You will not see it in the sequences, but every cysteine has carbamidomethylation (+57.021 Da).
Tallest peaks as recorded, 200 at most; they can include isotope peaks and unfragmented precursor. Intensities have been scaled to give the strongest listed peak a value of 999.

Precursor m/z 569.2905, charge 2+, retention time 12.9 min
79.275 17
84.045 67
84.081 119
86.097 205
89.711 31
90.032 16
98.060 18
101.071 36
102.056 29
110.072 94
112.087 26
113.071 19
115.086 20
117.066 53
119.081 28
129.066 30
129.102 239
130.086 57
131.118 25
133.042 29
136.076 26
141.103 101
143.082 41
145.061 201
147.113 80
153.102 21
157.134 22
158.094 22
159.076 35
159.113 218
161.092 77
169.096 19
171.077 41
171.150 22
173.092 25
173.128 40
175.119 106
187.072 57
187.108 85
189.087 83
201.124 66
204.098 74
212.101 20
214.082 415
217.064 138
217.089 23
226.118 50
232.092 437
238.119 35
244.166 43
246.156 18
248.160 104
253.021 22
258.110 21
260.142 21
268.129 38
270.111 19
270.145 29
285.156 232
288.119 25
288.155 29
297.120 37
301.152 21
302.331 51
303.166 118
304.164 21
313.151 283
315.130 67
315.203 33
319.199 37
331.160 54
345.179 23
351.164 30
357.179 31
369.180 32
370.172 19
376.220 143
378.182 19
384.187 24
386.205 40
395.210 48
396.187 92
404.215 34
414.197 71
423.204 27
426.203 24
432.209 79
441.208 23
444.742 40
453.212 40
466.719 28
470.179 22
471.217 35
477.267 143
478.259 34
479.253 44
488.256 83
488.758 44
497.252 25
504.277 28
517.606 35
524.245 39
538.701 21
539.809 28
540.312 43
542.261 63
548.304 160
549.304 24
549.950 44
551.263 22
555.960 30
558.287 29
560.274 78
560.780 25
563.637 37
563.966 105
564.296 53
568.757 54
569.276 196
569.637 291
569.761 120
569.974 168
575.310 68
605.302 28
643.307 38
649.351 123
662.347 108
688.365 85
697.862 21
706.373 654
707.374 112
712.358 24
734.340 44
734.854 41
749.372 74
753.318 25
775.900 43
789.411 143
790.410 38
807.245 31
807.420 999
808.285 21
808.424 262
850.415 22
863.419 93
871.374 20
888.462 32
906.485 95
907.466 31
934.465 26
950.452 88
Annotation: 147.113 (y1); 248.160 (y2); 319.199 (y3); 376.220 (y4); 477.267 (y5); 548.304 (y6); 649.351 (y7); 706.373 (y8); 807.420 (y9); 404.215 (y9++); 906.485 (y10); 145.061 (b2); 232.092 (b3); 331.160 (b4); 432.209 (b5); 129.102 (y1-H2O); 130.086 (y1-NH3); 688.365 (y8-H2O); 345.179 (y8-NH3++); 789.411 (y9-H2O); 395.210 (y9-H2O++); 444.742 (y10-H2O++); 488.256 (y11-H2O++); 214.082 (b3-H2O); 313.151 (b4-H2O); 414.197 (b5-H2O); 471.217 (b6-H2O); 643.307 (b8-H2O); 117.066 (a2); 204.098 (a3); 303.166 (a4); 101.071 (internal GA-CO); 129.066 (internal GA); 159.076 (internal TG); 159.113 (internal SV-CO); 169.096 (internal SV-H2O); 173.092 (internal TA); 173.128 (internal VT-CO); 187.108 (internal SV); 201.124 (internal VT); 270.145 (internal SVT-H2O); 288.155 (internal SVT); 301.152 (internal ATGA); 84.081 (imm(K-NH3)); 488.758 (y11-H2O++ iso1); 549.304 (y6 iso1); 707.374 (y8 iso1); 790.410 (y9-H2O iso1); 808.424 (y9 iso1)
Proposed sequence: SGSVTGTATGATK
Confidence: confident, 99%
Competing matches: nothing close
Modified residues: none
Monoisotopic mass: 1136.5673 Da
Explained intensity: 56%
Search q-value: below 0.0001

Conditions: Taxonomy: Giardia duodenalis assemblage B. Conditions of this sample: strain: WBC6; material: trophozoites; genotype: wild type (untransfected); medium: modified TYI-S-33. The protein sample was treated with trypsin for digestion. Acquisition details: instrument Q Exactive HF, fragmentation HCD.